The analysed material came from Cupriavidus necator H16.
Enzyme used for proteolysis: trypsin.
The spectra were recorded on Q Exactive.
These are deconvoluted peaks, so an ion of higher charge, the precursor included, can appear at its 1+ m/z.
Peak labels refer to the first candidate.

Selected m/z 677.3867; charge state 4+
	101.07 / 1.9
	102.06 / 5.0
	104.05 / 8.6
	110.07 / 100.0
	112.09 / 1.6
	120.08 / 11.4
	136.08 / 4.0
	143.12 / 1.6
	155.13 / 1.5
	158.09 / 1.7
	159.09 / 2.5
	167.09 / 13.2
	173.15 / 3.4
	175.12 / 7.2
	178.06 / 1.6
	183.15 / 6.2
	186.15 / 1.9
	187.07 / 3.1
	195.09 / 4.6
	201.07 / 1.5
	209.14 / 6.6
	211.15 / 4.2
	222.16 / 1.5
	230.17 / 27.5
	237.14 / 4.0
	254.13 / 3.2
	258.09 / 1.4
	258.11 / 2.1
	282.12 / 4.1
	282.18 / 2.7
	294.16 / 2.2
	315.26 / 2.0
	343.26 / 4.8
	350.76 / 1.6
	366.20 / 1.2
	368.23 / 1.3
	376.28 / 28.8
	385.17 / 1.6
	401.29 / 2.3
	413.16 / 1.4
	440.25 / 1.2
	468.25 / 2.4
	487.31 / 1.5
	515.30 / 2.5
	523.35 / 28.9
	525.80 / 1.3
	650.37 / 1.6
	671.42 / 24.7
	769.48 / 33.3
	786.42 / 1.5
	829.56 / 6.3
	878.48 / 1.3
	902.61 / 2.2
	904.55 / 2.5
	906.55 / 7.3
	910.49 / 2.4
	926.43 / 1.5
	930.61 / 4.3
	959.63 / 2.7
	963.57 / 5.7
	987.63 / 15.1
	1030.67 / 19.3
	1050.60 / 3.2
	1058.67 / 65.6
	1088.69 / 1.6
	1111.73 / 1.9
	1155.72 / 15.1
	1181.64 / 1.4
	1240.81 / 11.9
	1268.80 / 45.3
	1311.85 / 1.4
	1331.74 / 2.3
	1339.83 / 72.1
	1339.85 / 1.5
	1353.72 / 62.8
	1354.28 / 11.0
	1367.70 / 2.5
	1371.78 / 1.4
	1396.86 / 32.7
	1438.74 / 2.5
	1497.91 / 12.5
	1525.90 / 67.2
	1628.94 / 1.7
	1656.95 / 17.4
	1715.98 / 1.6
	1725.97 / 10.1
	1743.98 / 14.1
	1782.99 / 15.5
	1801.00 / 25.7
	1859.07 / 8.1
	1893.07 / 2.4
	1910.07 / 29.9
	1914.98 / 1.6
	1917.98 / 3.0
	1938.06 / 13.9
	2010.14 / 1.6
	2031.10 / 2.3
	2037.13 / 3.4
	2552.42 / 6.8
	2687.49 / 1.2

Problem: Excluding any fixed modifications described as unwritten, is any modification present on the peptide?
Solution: Yes. To report: a TMT 6/10/11-plex tag on the N-terminus, a TMT 6/10/11-plex tag on K2 and a TMT 6/10/11-plex tag on K19.

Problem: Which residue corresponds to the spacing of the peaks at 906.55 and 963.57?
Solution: It works out to 57.02, which fits glycine (G) (residue mass 57.02).

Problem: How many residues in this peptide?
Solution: 19 residues.

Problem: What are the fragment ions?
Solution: y1 +K(tmt) (376.28) | y2 +F (523.35) | y4 +VF (769.48) | y5 +H (906.55) | y6 +G (963.57) | y7 +S (1050.60) | y7^2+ (525.80) | y8 +M (1181.64) | y10 +GE (1367.70) | y11 +A (1438.74) | b1 +(tmt)-L (343.26) | b2^2+ +K(tmt) (350.76) | b3 +E (829.56) | b4 +T (930.61) | b5 +G (987.63) | b6 +A (1058.67) | b7 +P (1155.72) | b8 +I (1268.80) | b9 +A (1339.83) | b10 +G (1396.86) | b11 +E (1525.90) | b12 +M (1656.95) | b13 +S (1743.98) | b14 +G (1801.00) | b15 +H (1938.06) | b16 +V (2037.13) | b13-H2O (1725.97) | b14-H2O (1782.99) | a1 (315.26) | a4 (902.61) | a5 (959.63) | a6 (1030.67) | a8 (1240.81) | a9 (1311.85) | a11 (1497.91) | a12 (1628.94) | a13 (1715.98) | a15 (1910.07) | int GH-CO (167.09) | int PI-CO (183.15) | int GE (187.07) | int GH (195.09) | int HV-CO (209.14) | int PI (211.15) | int HV (237.14) | int AGE (258.11) | int SGH (282.12) | int API (282.18) | int GHV (294.16) | int MSGH (413.16) | int PIAGE (468.25) | int K(tmt)E (487.31) | immonium E (102.06) | immonium M (104.05) | immonium H (110.07) | immonium F (120.08) | intact tag (230.17)

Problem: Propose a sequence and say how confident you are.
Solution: (tmt)-LK(tmt)ETGAPIAGEMSGHVFFK(tmt)
Posterior probability: 99%

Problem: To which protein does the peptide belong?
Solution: Phosphomannomutase (manB1, Q0KAM1), residues 313 to 331; it is shared, with other genes numbering 1.

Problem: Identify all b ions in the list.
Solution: b1, b2, b3, b4, b5, b6, b7, b8, b9, b10, b11, b12, b13, b14, b15 and b16.